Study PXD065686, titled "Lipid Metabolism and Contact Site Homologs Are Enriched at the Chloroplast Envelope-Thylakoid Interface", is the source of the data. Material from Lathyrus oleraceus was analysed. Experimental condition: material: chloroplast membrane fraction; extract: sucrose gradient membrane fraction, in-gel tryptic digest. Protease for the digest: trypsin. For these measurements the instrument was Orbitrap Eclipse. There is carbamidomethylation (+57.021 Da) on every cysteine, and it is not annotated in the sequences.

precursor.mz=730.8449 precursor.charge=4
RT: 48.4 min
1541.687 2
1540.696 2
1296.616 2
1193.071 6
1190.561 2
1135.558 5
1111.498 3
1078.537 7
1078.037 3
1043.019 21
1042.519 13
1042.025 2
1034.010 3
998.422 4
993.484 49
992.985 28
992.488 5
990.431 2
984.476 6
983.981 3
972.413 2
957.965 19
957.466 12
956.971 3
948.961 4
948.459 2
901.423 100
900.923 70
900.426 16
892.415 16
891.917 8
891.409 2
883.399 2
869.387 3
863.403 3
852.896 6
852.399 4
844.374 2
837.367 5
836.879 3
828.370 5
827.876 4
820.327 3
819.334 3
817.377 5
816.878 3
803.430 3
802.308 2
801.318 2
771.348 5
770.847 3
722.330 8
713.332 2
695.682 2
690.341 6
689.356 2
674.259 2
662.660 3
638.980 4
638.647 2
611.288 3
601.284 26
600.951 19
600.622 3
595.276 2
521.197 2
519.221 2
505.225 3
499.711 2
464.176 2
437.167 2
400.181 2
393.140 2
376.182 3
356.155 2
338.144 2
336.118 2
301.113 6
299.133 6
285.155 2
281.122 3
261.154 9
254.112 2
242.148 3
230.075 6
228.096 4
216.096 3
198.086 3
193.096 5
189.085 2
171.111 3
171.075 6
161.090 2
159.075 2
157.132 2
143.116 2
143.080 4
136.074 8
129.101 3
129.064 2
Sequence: GASTGYDNAVALPAGGRGDEEELGKEN(+0.98)NK (0.85); or GASTGYDNAVALPAGGRGDEEELGKENN(+0.98)K (0.15)
The doubt is over which residue is modified.
Modified residues: deamidation on N27
Formula: C120H190N36O49
Theoretical neutral mass: 2919.3482 Da
Error: +0.8 ppm
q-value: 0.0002
Measured neutral mass: 2919.350 Da
Order not fixed by the main ion series: G1-A2, T4-N8, G15-D19, G24-K25, N28-K29
Peak identities (top candidate):
ion	m/z
b2	129.064
imm. Y	136.074
b3-H2O	198.086
b3	216.096
int AVA	242.148
y2	261.154
int NAV	285.155
b4-H2O	299.133
int DNA	301.113
int GYD	336.118
b5-H2O	356.155
y3	376.182
int YDN	393.140
int DNAV	400.181
int TGYD	437.167
int YDNA	464.176
y4	505.225
b6-H2O	519.221
y17(3+)	600.951
y17(3+) isotope	601.284
y18(3+)	638.647
y18(3+) isotope	638.980
y6	690.341
y7	803.430
y15(2+)	816.878
y15(2+) isotope	817.377
b9-H2O	819.334
y16(2+)	852.399
y16(2+) isotope	852.896
y17-H2O(2+)	891.917
y17-NH3(2+)	892.415
y17(2+)	900.923
y17(2+) isotope	901.423
y18-H2O(2+)	948.459
y18-NH3(2+)	948.961
y18(2+)	957.466
y18(2+) isotope	957.965
y19-H2O(2+)	983.981
y19-NH3(2+)	984.476
y19(2+)	992.985
y19(2+) isotope	993.484
y20-NH3(2+)	1034.010
y20(2+)	1042.519
y20(2+) isotope	1043.019
y21(2+)	1078.037
y21(2+) isotope	1078.537
y10	1190.561